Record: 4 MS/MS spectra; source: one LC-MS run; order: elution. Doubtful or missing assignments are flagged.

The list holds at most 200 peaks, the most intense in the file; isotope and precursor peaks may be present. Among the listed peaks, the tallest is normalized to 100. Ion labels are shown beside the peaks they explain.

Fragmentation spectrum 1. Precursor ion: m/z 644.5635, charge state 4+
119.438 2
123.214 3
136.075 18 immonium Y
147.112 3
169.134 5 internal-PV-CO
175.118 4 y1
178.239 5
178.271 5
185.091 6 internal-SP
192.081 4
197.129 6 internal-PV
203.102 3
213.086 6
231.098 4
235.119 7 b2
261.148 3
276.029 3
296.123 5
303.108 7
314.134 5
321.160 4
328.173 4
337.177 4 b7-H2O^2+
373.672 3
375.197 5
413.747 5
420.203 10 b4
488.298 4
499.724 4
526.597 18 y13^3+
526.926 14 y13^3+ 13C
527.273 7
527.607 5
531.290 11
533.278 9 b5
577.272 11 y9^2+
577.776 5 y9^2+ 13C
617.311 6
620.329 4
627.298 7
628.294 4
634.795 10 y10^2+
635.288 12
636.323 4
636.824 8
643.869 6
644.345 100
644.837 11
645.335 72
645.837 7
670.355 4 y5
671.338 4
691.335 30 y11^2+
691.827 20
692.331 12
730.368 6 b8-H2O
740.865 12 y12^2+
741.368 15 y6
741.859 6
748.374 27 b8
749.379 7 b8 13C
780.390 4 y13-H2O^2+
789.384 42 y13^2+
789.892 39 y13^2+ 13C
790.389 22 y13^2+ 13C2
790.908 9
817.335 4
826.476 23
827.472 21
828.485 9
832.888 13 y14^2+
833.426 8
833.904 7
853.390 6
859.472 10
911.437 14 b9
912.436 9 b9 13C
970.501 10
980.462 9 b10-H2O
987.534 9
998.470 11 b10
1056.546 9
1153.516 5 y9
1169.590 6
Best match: HPGQISAGYSPVLDC[+71.0371]HTAHIAC[+71.0371]R, fairly confident, 90%

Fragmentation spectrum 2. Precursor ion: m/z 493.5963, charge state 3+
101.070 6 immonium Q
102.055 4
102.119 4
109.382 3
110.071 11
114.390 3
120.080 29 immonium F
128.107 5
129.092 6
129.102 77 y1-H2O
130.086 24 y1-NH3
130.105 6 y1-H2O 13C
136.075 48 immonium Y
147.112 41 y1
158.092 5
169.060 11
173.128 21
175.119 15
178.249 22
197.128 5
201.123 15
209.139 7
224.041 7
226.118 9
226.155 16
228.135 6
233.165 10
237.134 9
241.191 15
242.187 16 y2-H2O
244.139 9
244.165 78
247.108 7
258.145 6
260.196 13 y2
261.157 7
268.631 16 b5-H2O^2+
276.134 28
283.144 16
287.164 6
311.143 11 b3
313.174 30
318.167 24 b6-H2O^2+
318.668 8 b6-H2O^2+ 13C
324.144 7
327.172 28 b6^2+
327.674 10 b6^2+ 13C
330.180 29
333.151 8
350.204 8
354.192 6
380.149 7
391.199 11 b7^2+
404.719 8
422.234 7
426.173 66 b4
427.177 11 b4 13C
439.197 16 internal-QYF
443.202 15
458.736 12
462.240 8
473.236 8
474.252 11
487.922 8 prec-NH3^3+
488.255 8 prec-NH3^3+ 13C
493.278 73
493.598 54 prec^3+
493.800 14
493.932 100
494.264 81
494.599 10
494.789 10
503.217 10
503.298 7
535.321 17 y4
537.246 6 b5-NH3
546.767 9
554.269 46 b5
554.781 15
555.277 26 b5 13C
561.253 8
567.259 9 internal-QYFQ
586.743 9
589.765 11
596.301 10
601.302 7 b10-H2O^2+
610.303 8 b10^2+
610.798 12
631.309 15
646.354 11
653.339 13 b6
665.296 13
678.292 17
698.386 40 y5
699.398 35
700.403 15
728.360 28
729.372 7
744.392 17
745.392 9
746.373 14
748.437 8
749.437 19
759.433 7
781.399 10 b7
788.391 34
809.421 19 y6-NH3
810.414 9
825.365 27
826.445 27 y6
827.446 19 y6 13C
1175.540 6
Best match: RN(-nh3)GDKVQYFQIK, leaning, 70%

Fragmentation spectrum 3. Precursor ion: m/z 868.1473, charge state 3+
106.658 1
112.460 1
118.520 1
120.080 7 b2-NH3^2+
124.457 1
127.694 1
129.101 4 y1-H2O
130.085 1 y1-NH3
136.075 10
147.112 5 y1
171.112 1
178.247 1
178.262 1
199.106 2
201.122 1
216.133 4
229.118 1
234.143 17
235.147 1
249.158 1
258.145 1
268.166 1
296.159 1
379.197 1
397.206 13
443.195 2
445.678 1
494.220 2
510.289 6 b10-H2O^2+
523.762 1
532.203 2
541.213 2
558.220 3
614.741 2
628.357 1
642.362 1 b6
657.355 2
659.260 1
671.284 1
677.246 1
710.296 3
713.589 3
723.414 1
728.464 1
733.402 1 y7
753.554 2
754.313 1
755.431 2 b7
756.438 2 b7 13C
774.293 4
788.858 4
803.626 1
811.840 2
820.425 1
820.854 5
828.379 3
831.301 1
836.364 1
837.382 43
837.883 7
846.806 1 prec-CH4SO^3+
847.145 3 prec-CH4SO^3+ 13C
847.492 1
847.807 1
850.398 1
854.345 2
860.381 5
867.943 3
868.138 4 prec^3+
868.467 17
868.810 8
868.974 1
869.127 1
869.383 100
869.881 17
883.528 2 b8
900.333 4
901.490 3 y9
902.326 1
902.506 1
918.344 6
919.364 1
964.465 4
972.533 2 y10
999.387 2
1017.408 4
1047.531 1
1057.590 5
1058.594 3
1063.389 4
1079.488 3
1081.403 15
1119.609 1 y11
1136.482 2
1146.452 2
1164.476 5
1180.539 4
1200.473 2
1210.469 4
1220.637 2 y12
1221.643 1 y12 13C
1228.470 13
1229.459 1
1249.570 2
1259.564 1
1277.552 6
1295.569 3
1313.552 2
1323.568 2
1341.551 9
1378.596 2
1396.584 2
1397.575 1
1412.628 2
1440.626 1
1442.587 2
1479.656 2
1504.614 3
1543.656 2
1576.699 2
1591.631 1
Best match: RVETGVIKPGM(ox)VVTFAPAGVTTEVK, leaning, 80%

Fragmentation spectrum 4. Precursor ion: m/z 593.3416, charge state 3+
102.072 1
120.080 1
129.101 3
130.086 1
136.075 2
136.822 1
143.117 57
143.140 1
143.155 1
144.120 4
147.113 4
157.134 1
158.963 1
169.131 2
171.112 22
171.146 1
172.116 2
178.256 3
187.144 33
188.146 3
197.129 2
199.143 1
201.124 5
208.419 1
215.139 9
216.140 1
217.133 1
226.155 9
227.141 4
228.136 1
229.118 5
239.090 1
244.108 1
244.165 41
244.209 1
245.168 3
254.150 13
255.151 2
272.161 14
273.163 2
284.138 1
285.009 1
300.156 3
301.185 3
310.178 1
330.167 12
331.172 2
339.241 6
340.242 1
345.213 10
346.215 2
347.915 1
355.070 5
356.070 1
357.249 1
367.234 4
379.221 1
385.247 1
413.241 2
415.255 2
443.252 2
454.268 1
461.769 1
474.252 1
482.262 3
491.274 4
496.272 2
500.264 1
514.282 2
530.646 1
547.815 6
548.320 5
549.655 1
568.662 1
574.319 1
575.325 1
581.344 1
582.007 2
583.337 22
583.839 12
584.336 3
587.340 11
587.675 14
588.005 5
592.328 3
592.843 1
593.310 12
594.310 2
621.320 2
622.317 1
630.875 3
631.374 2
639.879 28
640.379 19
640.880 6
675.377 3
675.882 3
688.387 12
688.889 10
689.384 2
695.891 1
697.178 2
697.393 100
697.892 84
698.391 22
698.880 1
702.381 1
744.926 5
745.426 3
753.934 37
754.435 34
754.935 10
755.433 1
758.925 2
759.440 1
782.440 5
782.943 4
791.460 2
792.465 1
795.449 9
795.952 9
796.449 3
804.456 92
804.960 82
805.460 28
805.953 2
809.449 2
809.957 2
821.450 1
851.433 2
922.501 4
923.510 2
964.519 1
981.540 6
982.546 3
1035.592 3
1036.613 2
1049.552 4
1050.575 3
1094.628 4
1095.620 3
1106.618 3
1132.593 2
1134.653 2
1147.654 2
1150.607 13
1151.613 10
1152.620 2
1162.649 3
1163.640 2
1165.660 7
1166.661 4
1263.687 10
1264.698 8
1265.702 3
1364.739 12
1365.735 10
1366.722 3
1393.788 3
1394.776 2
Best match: unassigned

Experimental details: Experimental condition: organism: Saccharomyces cerevisiae. Proteolysis was carried out with trypsin. Method used for fragmentation: HCD.